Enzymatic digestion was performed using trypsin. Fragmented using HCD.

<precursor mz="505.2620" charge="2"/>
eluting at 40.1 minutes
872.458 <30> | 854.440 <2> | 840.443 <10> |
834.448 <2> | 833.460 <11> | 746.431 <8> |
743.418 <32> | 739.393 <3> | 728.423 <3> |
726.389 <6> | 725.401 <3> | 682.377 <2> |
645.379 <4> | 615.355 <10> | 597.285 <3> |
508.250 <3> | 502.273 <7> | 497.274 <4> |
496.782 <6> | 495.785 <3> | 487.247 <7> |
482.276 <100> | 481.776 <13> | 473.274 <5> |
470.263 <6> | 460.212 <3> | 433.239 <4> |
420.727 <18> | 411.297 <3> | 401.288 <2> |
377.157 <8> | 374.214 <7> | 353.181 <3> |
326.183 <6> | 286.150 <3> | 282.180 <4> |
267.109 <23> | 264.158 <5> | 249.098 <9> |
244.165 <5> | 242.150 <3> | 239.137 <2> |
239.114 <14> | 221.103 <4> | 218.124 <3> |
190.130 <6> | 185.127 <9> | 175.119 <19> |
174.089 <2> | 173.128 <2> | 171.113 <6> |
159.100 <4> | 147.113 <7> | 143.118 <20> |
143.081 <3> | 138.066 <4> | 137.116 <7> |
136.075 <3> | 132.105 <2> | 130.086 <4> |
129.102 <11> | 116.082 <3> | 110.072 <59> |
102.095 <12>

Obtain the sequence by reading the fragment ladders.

In neutral form, the 2+ precursor at m/z 505.2620 has a mass of 1008.509 Da.

The y series goes from the C-terminus, and its starting value is water plus a proton (19.018):
y1 175.119: +156.101 = R
y3 374.214: +199.095 = maybe A + Q; order not shown
y4 502.273: +128.059 = Q
y5 615.355: +113.082 = L/I
y6 743.418: +128.063 = Q
y7 872.458: +129.040 = E
Subtracting the last y ion from MH+: 137.06 = H

b series, read from the N-terminus, starting from a proton (1.007):
b2 267.109: +266.102 = maybe E + H; order not shown
b4 508.250: +241.141 = maybe L/I + Q; order not shown

Reading, N- to C-terminus: HEQLQ[199.095 Da]R (unresolved stretches are given as masses). L is written for L/I.

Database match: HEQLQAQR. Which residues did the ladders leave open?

AQ accounts for the 199.095 gap (calc. 199.096).
The whole peptide comes to 1008.510 Da, against 1008.509 measured.

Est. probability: 99%
Peak labels:
imm(H): 110.072
y6: 743.418
y7: 872.458
b2: 267.109
y1: 175.119
a2: 239.114
y5: 615.355
b2-H2O: 249.098
b3-H2O: 377.157
y3: 374.214
y4: 502.273
y6-NH3: 726.389
b4: 508.250
y2-NH3: 286.150
y7-H2O: 854.440